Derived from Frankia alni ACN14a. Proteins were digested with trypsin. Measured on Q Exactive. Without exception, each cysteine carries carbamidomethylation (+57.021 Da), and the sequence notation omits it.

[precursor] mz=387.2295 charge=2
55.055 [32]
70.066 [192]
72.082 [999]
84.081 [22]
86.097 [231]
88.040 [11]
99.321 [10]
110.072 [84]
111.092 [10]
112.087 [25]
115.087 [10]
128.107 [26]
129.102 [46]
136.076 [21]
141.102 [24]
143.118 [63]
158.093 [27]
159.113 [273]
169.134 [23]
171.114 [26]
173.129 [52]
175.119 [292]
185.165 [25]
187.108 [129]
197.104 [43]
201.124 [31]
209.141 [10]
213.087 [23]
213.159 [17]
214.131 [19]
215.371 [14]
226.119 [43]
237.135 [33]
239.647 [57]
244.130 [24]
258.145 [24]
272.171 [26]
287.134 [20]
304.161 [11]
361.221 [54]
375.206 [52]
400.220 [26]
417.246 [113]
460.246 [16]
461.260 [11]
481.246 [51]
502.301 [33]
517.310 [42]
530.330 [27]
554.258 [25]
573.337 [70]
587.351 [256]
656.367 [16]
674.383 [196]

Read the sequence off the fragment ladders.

The precursor, m/z 387.2295 with charge state 2+, has neutral mass 772.444 Da.

With water plus a proton (19.018) as the starting point, the y ladder from the C-terminus reads:
y1 175.119: +156.101 = R
y2 304.161: +129.042 = E
y3 417.246: +113.085 = L/I
y4 530.330: +113.084 = L/I
y5 587.351: +57.021 = G
y6 674.383: +87.032 = S
From the end of the y ladder to the whole peptide (MH+): 99.07 = V

Starting from a proton (1.007), the b series reads from the N-terminus:
b2 187.108: +186.101 = possibly S + V
b3 244.130: +57.022 = G

VSGLLER matches; calculated mass 772.444 Da. These steps cannot tell L from I.

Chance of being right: 99%
Assignments:
72.08  V immonium
175.12  y1
159.11  a2
587.35  y5
86.10  L/I immonium
674.38  y6
187.11  b2
417.25  y3
143.12  int GL-CO
226.12  b3-H2O
530.33  y4
158.09  y1-NH3
400.22  y3-NH3
171.11  int GL
112.09  R-NH3 immonium
244.13  b3
258.15  int SGL
287.13  y2-NH3
656.37  y6-H2O
304.16  y2